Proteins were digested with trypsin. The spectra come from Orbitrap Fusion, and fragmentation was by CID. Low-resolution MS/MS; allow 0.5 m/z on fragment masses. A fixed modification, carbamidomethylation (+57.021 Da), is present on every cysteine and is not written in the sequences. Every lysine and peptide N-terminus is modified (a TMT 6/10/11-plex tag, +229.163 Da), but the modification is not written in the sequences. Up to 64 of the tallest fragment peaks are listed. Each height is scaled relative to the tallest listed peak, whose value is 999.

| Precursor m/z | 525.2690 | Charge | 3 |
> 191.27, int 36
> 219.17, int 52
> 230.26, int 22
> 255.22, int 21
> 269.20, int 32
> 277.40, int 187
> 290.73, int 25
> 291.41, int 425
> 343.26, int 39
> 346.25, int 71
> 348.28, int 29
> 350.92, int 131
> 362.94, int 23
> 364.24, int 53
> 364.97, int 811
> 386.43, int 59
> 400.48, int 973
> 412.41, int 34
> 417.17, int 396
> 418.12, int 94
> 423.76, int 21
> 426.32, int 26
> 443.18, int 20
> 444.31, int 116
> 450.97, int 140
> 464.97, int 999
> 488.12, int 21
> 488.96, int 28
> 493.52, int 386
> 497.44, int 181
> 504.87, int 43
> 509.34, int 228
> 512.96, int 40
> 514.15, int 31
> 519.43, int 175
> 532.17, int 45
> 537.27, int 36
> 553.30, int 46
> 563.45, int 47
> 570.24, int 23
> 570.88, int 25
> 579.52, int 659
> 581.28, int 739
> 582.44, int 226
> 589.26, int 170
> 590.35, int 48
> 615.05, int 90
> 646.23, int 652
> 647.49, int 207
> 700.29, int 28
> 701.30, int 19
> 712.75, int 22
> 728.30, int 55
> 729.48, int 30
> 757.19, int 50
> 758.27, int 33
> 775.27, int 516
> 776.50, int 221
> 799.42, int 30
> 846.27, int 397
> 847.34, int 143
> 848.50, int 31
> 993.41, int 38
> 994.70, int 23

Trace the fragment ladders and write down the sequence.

With m/z 525.2690 and charge 3+, the precursor has a neutral mass of 1572.785 Da.

y series | from C-terminus | start H2O + H+ (19.018):
y(n) 346.25: +327.23 = a gap, left open
y(n) 417.17: +70.92 = A
y(n) 532.17: +115.00 = D
y(n) 589.26: +57.09 = G
y(n) 646.23: +56.97 = G
y(n) 775.27: +129.04 = E
y(n) 846.27: +71.00 = A
y(n) 993.41: +147.14 = F
Step from the final y ion to the whole peptide (MH+): 580.38 = a gap, left open

From a start of one proton (1.007), the b ions read from the N-terminal end:
b1 343.26: +342.25 = L/I with the terminal +229.16
b2 444.31: +101.05 = T
b3 581.28: +136.97 = H
b4 728.30: +147.02 = F
b5 799.42: +71.12 = A

Combined: LTHFAEGGDA[gap 327.23]. These steps give only the mass of each gap. Mass does not tell L from I, so L stands for either.

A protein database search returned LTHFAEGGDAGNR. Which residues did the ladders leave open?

The gap of 327.23 is GNR, calculated 327.166.
Its calculated mass is 1572.785 Da, and the precursor gives 1572.785.

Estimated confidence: very high, 99%
Peak assignments:
346.25 → y3
417.17 → y4
532.17 → y5
589.26 → y6
646.23 → y7
775.27 → y8
846.27 → y9
423.76 → y9++
993.41 → y10
497.44 → y10++
343.26 → b1
444.31 → b2
581.28 → b3
291.41 → b3++
728.30 → b4
364.97 → b4++
799.42 → b5
400.48 → b5++
464.97 → b6++
493.52 → b7++
579.52 → b9++
615.05 → b10++
426.32 → b2-H2O
553.30 → a3
519.43 → precursor-H2O+++
418.12 → y4 isotope
582.44 → b3 isotope
590.35 → y6 isotope
729.48 → b4 isotope
847.34 → y9 isotope